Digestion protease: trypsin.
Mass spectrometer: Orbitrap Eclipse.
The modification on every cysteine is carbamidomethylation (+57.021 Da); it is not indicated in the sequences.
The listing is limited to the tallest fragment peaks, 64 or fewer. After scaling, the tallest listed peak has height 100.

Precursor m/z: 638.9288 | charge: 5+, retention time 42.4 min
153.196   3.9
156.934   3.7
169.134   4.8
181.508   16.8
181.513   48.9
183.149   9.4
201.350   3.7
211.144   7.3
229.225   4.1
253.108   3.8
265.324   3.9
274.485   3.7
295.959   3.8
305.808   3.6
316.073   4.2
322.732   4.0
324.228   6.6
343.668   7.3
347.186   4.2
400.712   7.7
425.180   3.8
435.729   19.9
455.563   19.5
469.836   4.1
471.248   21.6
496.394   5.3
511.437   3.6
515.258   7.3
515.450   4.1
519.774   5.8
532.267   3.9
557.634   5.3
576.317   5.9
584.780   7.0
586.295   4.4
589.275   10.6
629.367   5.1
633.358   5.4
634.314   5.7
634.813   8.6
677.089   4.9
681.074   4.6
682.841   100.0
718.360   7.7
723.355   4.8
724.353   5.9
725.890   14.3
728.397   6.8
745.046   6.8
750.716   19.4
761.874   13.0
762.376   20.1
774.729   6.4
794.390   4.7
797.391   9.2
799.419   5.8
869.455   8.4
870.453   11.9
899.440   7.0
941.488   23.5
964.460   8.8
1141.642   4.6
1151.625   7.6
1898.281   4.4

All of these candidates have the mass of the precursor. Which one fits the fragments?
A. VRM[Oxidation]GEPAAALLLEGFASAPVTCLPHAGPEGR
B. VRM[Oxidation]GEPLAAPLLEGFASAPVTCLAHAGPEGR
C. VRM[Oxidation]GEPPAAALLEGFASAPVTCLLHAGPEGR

Which one? B, VRM[Oxidation]GEPLAAPLLEGFASAPVTCLAHAGPEGR. Count of matched b and y ions: 6 for A, 24 for B and 6 for C.

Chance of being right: 99%
Marked peaks: 183.149 = PL-CO internal | 211.144 = PL internal | 324.228 = PLL internal | 343.668 = b6++ | 435.729 = b8++ | 455.563 = y13+++ | 471.248 = b9++ | 515.258 = y5+ | 519.774 = b10++ | 576.317 = b11++ | 584.780 = y11++ | 586.295 = y6+ | 589.275 = b5+ | 634.314 = y12++ | 634.813 = y12++ 13C | 682.841 = y13++ | 718.360 = y14++ | 723.355 = y7+ | 725.890 = b14++ | 750.716 = y22+++ | 761.874 = y15++ | 762.376 = y15++ 13C | 794.390 = y8+ | 797.391 = y16++ | 799.419 = b7+ | 869.455 = b17-H2O++ | 870.453 = b8+ | 899.440 = y18++ | 941.488 = b9+ | 1151.625 = b11+